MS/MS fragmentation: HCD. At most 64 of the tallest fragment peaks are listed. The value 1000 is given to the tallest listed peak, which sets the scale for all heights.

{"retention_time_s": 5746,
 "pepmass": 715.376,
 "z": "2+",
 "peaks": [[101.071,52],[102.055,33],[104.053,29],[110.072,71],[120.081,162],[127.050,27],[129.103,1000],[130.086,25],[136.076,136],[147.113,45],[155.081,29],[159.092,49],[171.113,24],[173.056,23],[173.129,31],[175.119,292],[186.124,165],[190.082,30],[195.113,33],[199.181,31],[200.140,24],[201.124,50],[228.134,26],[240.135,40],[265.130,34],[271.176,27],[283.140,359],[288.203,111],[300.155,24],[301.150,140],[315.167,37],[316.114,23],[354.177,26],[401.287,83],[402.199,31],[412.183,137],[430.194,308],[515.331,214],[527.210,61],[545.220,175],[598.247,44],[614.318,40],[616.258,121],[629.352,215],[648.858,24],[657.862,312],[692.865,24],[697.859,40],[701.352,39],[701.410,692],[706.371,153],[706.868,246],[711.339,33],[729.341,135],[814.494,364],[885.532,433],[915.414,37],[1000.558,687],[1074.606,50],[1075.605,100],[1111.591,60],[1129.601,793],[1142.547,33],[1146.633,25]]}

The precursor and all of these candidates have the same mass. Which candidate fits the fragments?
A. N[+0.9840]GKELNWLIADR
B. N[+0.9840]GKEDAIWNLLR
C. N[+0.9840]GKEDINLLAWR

B
Matched fragment ions of the b and y series: 8 for A, 19 for B and 10 for C.

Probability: 99%
Explained peaks: 1129.60 -> y(9), 701.41 -> y(5), 1000.56 -> y(8), 885.53 -> y(7), 814.49 -> y(6), 283.14 -> b(3)-H2O, 657.86 -> y(11)^2+, 430.19 -> b(4), 175.12 -> y(1), 706.87 -> parent-NH3^2+, 629.35 -> y(10)^2+, 515.33 -> y(4), 545.22 -> b(5), 186.12 -> int. GK, 706.37 -> parent-H2O^2+, 301.15 -> b(3), 412.18 -> b(4)-H2O, 729.34 -> b(7), 616.26 -> b(6), 288.20 -> y(2), 401.29 -> y(3), 527.21 -> b(5)-H2O, 1111.59 -> y(9)-H2O, 159.09 -> Imm-W, 598.25 -> b(6)-H2O, 315.17 -> int. GKE, 915.41 -> b(8), 1142.55 -> b(10), 102.06 -> Imm-E, 402.20 -> a(4), 271.18 -> y(2)-NH3, 228.13 -> int. NL, 300.16 -> int. DAI, 648.86 -> y(11)-H2O^2+, 200.14 -> int. NL-CO, 316.11 -> int. EDA, 173.06 -> b(2)